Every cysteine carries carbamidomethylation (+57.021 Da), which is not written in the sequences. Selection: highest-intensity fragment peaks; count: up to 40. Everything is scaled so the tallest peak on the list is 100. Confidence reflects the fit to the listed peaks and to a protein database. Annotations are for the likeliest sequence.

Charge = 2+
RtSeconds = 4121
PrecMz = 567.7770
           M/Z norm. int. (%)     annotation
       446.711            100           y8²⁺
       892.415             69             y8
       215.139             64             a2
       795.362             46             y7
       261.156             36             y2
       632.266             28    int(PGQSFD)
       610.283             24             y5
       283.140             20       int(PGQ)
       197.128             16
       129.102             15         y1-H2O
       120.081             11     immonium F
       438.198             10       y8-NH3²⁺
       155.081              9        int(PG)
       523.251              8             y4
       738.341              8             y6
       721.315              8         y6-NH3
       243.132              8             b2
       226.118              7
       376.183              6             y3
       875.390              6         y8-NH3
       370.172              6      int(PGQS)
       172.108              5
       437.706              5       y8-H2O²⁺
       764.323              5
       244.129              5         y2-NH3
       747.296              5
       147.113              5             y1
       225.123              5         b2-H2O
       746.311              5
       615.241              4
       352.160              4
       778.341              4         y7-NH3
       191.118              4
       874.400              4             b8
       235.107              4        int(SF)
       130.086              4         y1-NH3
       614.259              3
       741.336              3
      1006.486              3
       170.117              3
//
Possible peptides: {"ELPGQSFDNK": "near certain, 99%"}
Formula: C49H75N13O18
Theoretical neutral mass: 1133.5353 Da
Bonds covered: 8 of 9
Source protein: Chordin-like protein 1 (CHRDL1, Q9BU40)
Location: 329-338
Order not shown by the fragments: E1-L2

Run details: Sampled organism(s): Homo sapiens. Proteolysis: trypsin. MS/MS fragmentation: HCD.